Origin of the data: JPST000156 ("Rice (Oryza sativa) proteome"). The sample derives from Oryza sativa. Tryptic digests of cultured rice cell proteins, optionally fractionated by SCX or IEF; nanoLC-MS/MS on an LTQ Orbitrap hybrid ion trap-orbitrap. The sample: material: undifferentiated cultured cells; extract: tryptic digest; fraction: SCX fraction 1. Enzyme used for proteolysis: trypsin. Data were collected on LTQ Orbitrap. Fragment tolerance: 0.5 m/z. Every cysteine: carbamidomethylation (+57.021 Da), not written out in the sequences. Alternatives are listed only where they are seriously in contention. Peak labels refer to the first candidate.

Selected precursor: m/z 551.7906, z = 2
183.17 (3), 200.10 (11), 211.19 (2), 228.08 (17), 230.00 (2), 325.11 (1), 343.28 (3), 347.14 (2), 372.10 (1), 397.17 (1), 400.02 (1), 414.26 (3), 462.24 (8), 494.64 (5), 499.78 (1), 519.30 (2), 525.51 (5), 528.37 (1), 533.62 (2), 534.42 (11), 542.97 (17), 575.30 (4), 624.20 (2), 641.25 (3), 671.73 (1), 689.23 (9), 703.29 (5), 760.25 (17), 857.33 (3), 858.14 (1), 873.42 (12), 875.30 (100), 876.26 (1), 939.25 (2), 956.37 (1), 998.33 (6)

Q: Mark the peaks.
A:
- 200.10: a2+
- 211.19: b2-NH3+
- 228.08: b2+
- 325.11: b3-H2O+
- 343.28: b3+
- 347.14: y3+
- 414.26: b4+
- 462.24: y4+
- 494.64: y9++
- 542.97: precursor-H2O++
- 575.30: y5+
- 624.20: b6-NH3+
- 641.25: b6+
- 689.23: y6+
- 760.25: y7+
- 857.33: y8-H2O+
- 858.14: y8-H2O+ 13C
- 875.30: y8+
- 876.26: y8+ 13C
- 956.37: b9+

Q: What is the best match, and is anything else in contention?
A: NLDANIDSLK
Conf.: 99%
Also possible: none close

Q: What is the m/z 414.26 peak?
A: m/z 414.26 is assigned as b4+, that is, the first 4 residues (NLDA), charge 1+.

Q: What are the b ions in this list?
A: b2, b3, b4, b6 and b9.

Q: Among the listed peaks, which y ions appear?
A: y3, y4, y5, y6, y7, y8 and y9.

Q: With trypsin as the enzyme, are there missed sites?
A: There are none.